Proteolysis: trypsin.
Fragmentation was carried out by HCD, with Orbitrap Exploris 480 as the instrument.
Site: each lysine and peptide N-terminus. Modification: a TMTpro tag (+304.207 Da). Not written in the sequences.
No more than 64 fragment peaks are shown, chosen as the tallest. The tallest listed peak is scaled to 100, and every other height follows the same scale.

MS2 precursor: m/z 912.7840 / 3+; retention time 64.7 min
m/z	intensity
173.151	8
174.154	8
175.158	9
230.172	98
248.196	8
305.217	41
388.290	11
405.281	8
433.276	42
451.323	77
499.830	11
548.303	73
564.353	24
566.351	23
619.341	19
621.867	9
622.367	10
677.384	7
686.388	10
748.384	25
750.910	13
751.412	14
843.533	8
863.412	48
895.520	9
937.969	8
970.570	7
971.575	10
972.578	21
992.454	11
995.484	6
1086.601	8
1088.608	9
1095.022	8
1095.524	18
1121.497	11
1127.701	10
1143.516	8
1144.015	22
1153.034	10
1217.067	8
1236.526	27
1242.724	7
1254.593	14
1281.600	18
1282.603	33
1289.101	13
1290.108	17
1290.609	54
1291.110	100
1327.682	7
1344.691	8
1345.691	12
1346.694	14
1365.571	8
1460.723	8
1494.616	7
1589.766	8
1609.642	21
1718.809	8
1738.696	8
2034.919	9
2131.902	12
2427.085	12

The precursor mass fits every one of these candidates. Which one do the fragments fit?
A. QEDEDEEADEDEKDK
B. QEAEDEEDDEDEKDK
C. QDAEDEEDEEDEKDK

(C)

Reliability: 99%
Ions assigned: 305.217 cleaved tag, 405.281 a1, 433.276 b1, 451.323 y1, 499.830 y3^2, 548.303 b2, 564.353 y4^2, 566.351 y2, 619.341 b3, 621.867 y5^2, 622.367 y5^2 iso1, 677.384 y6-H2O^2, 686.388 y6^2, 748.384 b4, 750.910 y7^2, 751.412 y7^2 iso1, 863.412 b5, 992.454 b6, 1095.022 y13^2, 1095.524 y13^2 iso1, 1121.497 b7, 1127.701 y4, 1143.516 b14^2, 1144.015 y14-NH3^2, 1236.526 b8, 1242.724 y5, 1365.571 b9, 1494.616 b10, 1609.642 b11, 1738.696 b12